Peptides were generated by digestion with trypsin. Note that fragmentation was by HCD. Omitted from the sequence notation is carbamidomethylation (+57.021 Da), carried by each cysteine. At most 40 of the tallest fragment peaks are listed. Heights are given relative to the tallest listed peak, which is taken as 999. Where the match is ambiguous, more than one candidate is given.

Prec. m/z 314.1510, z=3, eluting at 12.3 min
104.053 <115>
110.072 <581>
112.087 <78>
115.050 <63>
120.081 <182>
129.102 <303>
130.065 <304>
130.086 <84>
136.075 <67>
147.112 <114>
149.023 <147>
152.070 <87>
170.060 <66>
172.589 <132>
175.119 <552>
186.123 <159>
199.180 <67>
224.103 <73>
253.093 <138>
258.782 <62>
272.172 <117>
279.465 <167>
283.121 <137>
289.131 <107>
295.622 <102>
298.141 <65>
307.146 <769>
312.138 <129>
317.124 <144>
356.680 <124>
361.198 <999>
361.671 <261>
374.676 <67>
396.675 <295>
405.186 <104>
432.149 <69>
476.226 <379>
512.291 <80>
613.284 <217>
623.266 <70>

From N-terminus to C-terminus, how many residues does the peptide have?
Length: 7 residues.

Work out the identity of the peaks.
175.119 is y1 | 361.198 is y2 | 476.226 is y3 | 613.284 is y4 | 307.146 is y4(2+) | 356.680 is y5(2+) | 172.589 is y2-NH3(2+) | 298.141 is y4-H2O(2+) | 405.186 is y6-NH3(2+) | 253.093 is HD internal | 110.072 is imm H | 112.087 is imm R-NH3

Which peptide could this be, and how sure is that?
NNVHDWR - 99%

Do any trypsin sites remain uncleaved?
No missed cleavages.

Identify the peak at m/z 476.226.
m/z 476.226 = y3; the last 3 residues (DWR), charge 1+.

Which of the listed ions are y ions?
y1, y2, y3, y4 and y5.

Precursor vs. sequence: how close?
The expected m/z is 314.1510, making the error +0.1 ppm.